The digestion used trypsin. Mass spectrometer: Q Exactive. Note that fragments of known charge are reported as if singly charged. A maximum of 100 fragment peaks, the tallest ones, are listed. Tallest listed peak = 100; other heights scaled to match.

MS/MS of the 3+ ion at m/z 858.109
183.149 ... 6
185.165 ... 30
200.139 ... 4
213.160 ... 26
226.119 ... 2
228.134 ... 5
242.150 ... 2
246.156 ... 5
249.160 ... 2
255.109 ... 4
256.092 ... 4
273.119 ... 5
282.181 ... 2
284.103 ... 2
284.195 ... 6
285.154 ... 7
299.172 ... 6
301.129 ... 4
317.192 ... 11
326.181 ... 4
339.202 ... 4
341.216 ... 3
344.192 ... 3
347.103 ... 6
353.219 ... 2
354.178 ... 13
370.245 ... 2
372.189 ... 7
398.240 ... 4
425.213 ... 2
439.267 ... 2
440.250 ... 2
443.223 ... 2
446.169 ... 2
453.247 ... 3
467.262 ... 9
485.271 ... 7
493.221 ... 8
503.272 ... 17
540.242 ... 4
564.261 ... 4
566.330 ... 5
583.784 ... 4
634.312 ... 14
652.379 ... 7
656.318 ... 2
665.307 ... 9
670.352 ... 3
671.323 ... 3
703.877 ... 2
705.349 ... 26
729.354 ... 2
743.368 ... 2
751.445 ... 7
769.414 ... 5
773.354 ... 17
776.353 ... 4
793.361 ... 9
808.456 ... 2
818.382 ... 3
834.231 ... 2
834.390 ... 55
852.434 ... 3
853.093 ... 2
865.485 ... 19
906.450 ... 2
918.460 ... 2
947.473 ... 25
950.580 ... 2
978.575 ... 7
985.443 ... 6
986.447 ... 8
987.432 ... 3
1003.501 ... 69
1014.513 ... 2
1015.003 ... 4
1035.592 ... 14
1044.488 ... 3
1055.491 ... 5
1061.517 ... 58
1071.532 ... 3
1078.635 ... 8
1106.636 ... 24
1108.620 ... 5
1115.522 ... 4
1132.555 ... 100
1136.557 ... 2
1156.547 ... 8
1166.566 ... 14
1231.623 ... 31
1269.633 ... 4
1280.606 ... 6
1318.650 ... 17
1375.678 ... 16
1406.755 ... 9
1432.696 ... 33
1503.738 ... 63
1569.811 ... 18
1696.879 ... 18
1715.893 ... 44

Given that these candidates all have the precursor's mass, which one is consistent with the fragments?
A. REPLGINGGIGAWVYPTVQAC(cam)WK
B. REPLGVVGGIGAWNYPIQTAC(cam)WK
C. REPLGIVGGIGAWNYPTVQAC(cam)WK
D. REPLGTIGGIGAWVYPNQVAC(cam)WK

Final answer: B, REPLGVVGGIGAWNYPIQTAC(cam)WK. Matched b and y ions per candidate: 2 for A, 19 for B, 3 for C and 2 for D.

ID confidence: almost certain
Fragment matches: 228.134 (int(GGI)) | 242.150 (int(IGA)) | 285.154 (int(GGIG)) | 299.172 (int(GIGA)) | 339.202 (int(PIQ)) | 440.250 (int(PIQT)) | 493.221 (y3) | 564.261 (y4) | 583.784 (y9^2+) | 652.379 (b6) | 665.307 (y5) | 703.877 (b14^2+) | 751.445 (b7) | 793.361 (y6) | 808.456 (b8) | 852.434 (parent-NH3^3+) | 865.485 (b9) | 906.450 (y7) | 950.580 (a10) | 978.575 (b10) | 1003.501 (y8) | 1035.592 (b11) | 1078.635 (a12) | 1106.636 (b12) | 1166.566 (y9) | 1280.606 (y10) | 1406.755 (b14) | 1569.811 (b15)